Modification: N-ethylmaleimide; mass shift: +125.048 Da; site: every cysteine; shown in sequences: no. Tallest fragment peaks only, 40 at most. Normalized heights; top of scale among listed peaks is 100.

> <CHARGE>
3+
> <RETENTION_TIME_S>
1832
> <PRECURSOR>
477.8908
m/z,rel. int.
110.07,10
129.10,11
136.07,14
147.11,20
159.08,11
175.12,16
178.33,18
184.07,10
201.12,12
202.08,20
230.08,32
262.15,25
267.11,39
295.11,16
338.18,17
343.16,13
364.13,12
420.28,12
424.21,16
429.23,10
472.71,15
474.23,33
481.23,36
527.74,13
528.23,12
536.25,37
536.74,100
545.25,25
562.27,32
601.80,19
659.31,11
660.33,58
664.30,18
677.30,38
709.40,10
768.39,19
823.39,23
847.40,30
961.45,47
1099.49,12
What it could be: {"NDIQNGLDSHYR": "99%"}
Modified residues: none; Monoisotopic mass: 1430.6539 Da; Precursor error: -2.3 ppm; Share of listed intensity explained: 57%; Bond coverage: 9 of 11; Neutral mass: 1430.651 Da; Residues the ladder does not order: G6-L7, S9-H10
Ion assignments:
110.07 Imm-H
136.07 Imm-Y
175.12 y1
202.08 a2
230.08 b2
338.18 y2
343.16 b3
424.21 y7^2+
472.71 y8-NH3^2+
481.23 y8^2+
536.25 y9-H2O^2+
536.74 y9-NH3^2+
545.25 y9^2+
562.27 y4
601.80 y10^2+
659.31 y11^2+
677.30 y5
847.40 y7
961.45 y8

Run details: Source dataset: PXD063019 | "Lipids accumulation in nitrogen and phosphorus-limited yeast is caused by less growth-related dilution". The study covers Yarrowia lipolytica and Rhodotorula toruloides. Conditions of this sample: strain: IFO0880; material: cells; method: label-free data-dependent acquisition, Orbitrap Fusion Lumos. Proteolytic enzyme: trypsin. Acquired with HCD fragmentation.